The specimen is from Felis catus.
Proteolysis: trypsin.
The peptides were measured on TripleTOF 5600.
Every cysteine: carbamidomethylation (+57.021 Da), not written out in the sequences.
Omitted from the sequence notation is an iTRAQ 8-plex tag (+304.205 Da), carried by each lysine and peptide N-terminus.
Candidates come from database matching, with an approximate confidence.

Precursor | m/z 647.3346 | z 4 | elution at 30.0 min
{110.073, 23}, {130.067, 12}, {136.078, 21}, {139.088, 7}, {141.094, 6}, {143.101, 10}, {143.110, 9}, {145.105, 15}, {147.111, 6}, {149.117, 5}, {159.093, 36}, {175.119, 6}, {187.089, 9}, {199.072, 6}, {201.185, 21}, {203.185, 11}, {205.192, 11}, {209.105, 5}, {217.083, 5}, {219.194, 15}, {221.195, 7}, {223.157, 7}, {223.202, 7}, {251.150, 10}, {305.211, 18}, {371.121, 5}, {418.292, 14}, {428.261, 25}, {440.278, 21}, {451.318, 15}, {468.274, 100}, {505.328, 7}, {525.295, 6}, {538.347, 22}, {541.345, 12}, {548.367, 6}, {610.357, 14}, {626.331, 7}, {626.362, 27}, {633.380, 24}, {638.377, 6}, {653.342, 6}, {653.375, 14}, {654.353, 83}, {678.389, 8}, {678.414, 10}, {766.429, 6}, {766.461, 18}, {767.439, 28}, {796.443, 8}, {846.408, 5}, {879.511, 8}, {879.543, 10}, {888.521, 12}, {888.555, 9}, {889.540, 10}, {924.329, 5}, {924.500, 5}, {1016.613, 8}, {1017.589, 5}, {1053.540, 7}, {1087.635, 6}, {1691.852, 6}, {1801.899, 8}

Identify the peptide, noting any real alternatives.
1. YWIQGDSESEAHLLDSK	99%

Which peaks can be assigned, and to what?
468.27 (b1) | 654.35 (b2) | 159.09 (imm W) | 767.44 (b3) | 626.36 (a2) | 110.07 (imm H) | 538.35 (y2) | 136.08 (imm Y) | 440.28 (y5^2) | 305.21 (tag ion) | 766.46 (y4) | 451.32 (y1) | 653.38 (y3) | 251.15 (int. HL) | 879.54 (y5) | 1801.90 (y14-18) | 1016.61 (y6) | 1087.64 (y7) | 1691.85 (y13) | 199.07 (int. SE-18) | 217.08 (int. SE) | 846.41 (y13^2) | 209.11 (int. AH)